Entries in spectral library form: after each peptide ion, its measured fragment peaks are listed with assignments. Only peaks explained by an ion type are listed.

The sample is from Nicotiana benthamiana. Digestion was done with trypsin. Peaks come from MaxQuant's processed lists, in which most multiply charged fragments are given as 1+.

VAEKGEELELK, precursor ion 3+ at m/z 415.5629
[
{102.055, 0.14} imm(E)
{129.102, 0.82} y1-H2O
{130.086, 0.19} y1-NH3
{143.118, 0.27} a2
{147.113, 0.38} y1
{171.113, 0.14} b2
{260.197, 0.26} y2
{464.753, 0.07} y8-NH3²⁺
{537.786, 0.14} y9²⁺
{631.364, 0.07} y5
{817.429, 0.61} y7
{945.524, 0.68} y8
{1056.556, 0.28} y9-H2O
{1145.603, 1.00} y10
]
How sure: 0.99

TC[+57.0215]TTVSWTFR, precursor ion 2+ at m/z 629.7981
[
{120.081, 0.12} imm(F)
{158.092, 0.04} y1-NH3
{159.091, 0.10} imm(W)
{173.128, 0.06} internal TV-CO
{175.119, 0.32} y1
{201.123, 0.06} internal TV
{234.090, 0.12} a2
{262.085, 0.29} b2
{345.123, 0.04} b3-H2O
{363.133, 0.04} b3
{423.235, 0.07} y3
{446.170, 0.08} b4-H2O
{609.314, 0.10} y4
{696.345, 0.58} y5
{795.414, 0.29} y6
{896.461, 0.44} y7
{979.498, 0.08} y8-H2O
{997.508, 1.00} y8
]
How sure: 0.99

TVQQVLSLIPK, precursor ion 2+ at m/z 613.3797
[
{101.071, 0.08} imm(Q)
{129.102, 0.13} y1-H2O
{130.086, 0.03} y1-NH3
{147.113, 0.10} y1
{173.128, 1.00} a2
{201.123, 0.45} b2
{244.165, 0.20} y2
{300.192, 0.04} internal VLS
{329.182, 0.03} b3
{539.283, 0.02} b5-NH3
{557.365, 0.06} y5
{670.451, 0.07} y6
{769.518, 0.04} y7
{897.575, 0.03} y8
{1007.622, 0.11} y9-H2O
{1025.632, 0.07} y9
]
How sure: 0.99

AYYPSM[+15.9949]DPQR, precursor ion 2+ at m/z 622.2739
[
{136.076, 0.50} imm(Y)
{175.119, 0.02} y1
{185.092, 0.01} internal PS
{207.113, 0.24} a2
{233.128, 0.01} internal YP-CO
{235.107, 0.23} b2
{261.123, 0.01} internal YP
{398.171, 0.02} b3
{400.230, 0.20} y3
{447.154, 0.03} internal PSM[+15.9949]D
{515.256, 0.02} y4
{662.292, 0.02} y5
{685.325, 0.03} y6-CH4SO
{749.323, 0.11} y6
{782.378, 0.30} y7-CH4SO
{828.365, 0.03} y7-H2O
{846.376, 1.00} y7
{945.441, 0.08} y8-CH4SO
{1009.439, 0.33} y8
]
How sure: 0.99

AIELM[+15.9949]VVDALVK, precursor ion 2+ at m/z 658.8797
[
{102.055, 0.13} imm(E)
{129.102, 0.30} y1-H2O
{130.086, 0.15} y1-NH3
{147.113, 0.27} y1
{157.133, 1.00} a2
{185.128, 0.70} b2
{185.165, 0.28} internal LV-CO
{213.160, 0.12} internal LV
{215.139, 0.18} internal IE-CO
{243.134, 0.15} internal IE
{246.181, 0.12} y2
{261.127, 0.08} internal LM[+15.9949]
{314.171, 0.37} b3
{427.254, 0.07} b4
{430.302, 0.14} y4
{502.296, 0.09} y9²⁺
{545.330, 0.20} y5
{644.397, 0.44} y6
{743.466, 0.52} y7
{826.506, 0.22} y8-CH4SO
{890.502, 0.61} y8
{939.590, 0.17} y9-CH4SO
{1003.586, 0.37} y9
{1068.628, 0.21} y10-CH4SO
{1132.627, 0.35} y10
]
How sure: 0.99

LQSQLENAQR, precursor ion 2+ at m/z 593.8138
[
{101.071, 0.06} imm(Q)
{175.119, 0.07} y1
{214.155, 0.02} a2
{216.098, 0.05} internal QS
{225.123, 0.10} b2-NH3
{242.150, 0.24} b2
{303.178, 0.02} y2
{311.172, 0.02} b3-H2O
{329.182, 0.06} b3
{374.215, 0.03} y3
{439.230, 0.01} b4-H2O
{440.210, 0.02} b4-NH3
{488.258, 0.11} y4
{617.300, 0.18} y5
{730.384, 0.22} y6
{840.433, 0.02} y7-H2O
{841.416, 0.03} y7-NH3
{858.443, 0.15} y7
{927.463, 0.03} y8-H2O
{928.451, 0.05} y8-NH3
{945.474, 1.00} y8
{1055.518, 0.11} y9-H2O
{1056.506, 0.08} y9-NH3
{1073.536, 0.03} y9
]
How sure: 0.99